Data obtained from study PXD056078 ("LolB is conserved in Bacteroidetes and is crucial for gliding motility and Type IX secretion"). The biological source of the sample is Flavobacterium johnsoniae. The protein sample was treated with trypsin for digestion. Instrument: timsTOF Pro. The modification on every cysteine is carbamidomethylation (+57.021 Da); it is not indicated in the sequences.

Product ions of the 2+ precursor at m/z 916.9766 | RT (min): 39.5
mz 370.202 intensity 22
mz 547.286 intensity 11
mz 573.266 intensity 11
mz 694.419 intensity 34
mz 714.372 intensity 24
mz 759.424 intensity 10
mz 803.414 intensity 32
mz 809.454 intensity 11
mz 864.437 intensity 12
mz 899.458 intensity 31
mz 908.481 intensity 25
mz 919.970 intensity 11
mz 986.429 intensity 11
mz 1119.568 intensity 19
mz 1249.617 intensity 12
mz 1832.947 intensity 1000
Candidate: VQAASKEFYDYIGTLK, probability 0.90
Mods: none
Formula: C85H129N19O26
Monoisotopic mass: 1831.9356 Da
Error: +1.7 ppm
Explained intensity: 90%
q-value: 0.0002
Measured neutral mass: 1831.939 Da
Order not fixed by the main ion series: V1-Q2, S5-E7, F8-Y9, Y11-K16
Fragment annotation:
mz 370.202 intensity 22 b4
mz 547.286 intensity 11 n/a
mz 573.266 intensity 11 n/a
mz 694.419 intensity 34 y6
mz 714.372 intensity 24 b7
mz 759.424 intensity 10 n/a
mz 803.414 intensity 32 y14++
mz 809.454 intensity 11 y7
mz 864.437 intensity 12 n/a
mz 899.458 intensity 31 n/a
mz 908.481 intensity 25 n/a
mz 919.970 intensity 11 n/a
mz 986.429 intensity 11 n/a
mz 1119.568 intensity 19 y9
mz 1249.617 intensity 12 n/a
mz 1832.947 intensity 1000 precursor